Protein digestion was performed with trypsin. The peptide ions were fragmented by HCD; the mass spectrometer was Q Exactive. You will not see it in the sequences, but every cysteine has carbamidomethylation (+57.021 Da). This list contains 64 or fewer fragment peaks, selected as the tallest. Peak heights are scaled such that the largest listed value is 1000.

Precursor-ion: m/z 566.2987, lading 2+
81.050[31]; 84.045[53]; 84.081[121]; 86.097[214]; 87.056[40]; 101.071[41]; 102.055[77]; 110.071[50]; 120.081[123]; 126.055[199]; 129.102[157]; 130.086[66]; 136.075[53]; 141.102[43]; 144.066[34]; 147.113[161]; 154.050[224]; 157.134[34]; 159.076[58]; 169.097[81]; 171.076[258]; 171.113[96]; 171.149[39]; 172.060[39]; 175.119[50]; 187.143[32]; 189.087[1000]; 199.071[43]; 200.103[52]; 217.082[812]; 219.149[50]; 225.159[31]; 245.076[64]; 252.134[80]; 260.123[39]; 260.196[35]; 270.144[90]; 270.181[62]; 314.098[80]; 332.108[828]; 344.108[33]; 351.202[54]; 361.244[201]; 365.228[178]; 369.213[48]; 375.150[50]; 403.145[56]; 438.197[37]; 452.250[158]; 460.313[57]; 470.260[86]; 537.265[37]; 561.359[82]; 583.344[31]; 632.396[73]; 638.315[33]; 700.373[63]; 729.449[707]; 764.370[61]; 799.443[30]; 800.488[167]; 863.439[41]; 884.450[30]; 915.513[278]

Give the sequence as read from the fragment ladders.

Precursor record: m/z 566.2987 | charge 2+ | neutral mass 1130.583 Da.

y ions: C-terminus first, starting mass water plus a proton (19.018):
y1 147.113: +128.095 = K
y2 260.196: +113.083 = L/I
y3 361.244: +101.048 = T
y4 460.313: +99.069 = V
y5 561.359: +101.046 = T
y6 632.396: +71.037 = A
y7 729.449: +97.053 = P
y8 800.488: +71.039 = A
y9 915.513: +115.025 = D
From the final y ion to the full peptide (MH+): 216.08 = maybe D + T, or E + S; order not shown

Starting from a proton (1.007), the b series reads from the N-terminus:
b2 217.082: +216.075 = maybe D + T, or E + S; order not shown
b3 332.108: +115.026 = D
b4 403.145: +71.037 = A

Together the steps give <216.075>DAPATVTLK, with each open stretch written as its mass. L stands for leucine or isoleucine, which have the same mass.

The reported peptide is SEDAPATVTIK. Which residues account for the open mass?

- SE: calculated 216.075, observed 216.075
Its calculated mass is 1130.582 Da, and the precursor gives 1130.583.

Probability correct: 99%
Peak identities: 84.045 immonium E-H2O | 84.081 immonium K-NH3 | 86.097 immonium L/I | 102.055 immonium E | 129.102 y(1)-H2O | 130.086 y(1)-NH3 | 141.102 internal AP-CO | 147.113 y(1) | 169.097 internal AP | 189.087 a(2) | 199.071 b(2)-H2O | 217.082 b(2) | 245.076 internal ED | 252.134 internal PAT-H2O | 260.196 y(2) | 270.144 internal PAT | 314.098 b(3)-H2O | 332.108 b(3) | 361.244 y(3) | 365.228 y(7)(2+) | 369.213 internal PATV | 375.150 a(4) | 403.145 b(4) | 460.313 y(4) | 470.260 internal PATVT | 561.359 y(5) | 583.344 internal PATVTI | 632.396 y(6) | 729.449 y(7) | 800.488 y(8) | 915.513 y(9)